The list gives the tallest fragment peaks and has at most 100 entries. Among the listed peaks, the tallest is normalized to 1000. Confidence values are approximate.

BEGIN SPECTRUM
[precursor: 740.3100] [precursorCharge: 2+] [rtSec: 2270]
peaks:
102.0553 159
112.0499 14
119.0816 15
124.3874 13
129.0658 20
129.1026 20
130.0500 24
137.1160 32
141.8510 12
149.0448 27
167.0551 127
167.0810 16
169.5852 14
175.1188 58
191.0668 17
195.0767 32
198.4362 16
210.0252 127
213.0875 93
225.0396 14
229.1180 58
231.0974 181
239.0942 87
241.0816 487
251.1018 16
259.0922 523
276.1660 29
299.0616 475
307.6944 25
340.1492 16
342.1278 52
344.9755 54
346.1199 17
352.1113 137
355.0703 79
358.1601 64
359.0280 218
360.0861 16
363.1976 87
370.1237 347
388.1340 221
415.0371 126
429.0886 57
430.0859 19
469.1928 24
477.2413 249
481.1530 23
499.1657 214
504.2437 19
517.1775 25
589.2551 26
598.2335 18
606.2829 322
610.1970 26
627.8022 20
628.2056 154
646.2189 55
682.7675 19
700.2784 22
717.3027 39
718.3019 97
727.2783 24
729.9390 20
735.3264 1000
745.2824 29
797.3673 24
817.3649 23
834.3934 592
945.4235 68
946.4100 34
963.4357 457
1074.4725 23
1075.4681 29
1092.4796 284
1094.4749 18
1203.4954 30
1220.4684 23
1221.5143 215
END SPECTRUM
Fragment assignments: y1 = 175.1188, y2 = 276.1660, y3 = 363.1976, y4 = 477.2413, y5 = 606.2829, y6 = 735.3264, y7 = 834.3934, y8 = 963.4357, y9 = 1092.4796, y10 = 1221.5143, b2 = 259.0922, b3 = 388.1340, b4 = 517.1775, b5 = 646.2189, b6 = 745.2824, y5-NH3 = 589.2551, y6-NH3 = 718.3019, y7-NH3 = 817.3649, y8-H2O = 945.4235, y8-NH3 = 946.4100, y9-H2O = 1074.4725, b2-H2O = 241.0816, b3-H2O = 370.1237, b4-H2O = 499.1657, b5-H2O = 628.2056, b6-H2O = 727.2783, a1 = 102.0553, a2 = 231.0974, int(EV) = 229.1180, int(EEV-H2O) = 340.1492, int(EEV) = 358.1601, y9-H2O iso1 = 1075.4681
Putative peptide: EEEEEVEENSTR [99%]
Molecular formula: C57H90N16O30 | Backbone bonds with an ion: 10 of 11 | Protein match: General vesicular transport factor p115 (USO1, O60763) | Residues: 93-104 | Taxon: Homo sapiens | Neutral mass: 1478.605 Da

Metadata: Sample: Homo sapiens. The data were collected using HCD fragmentation.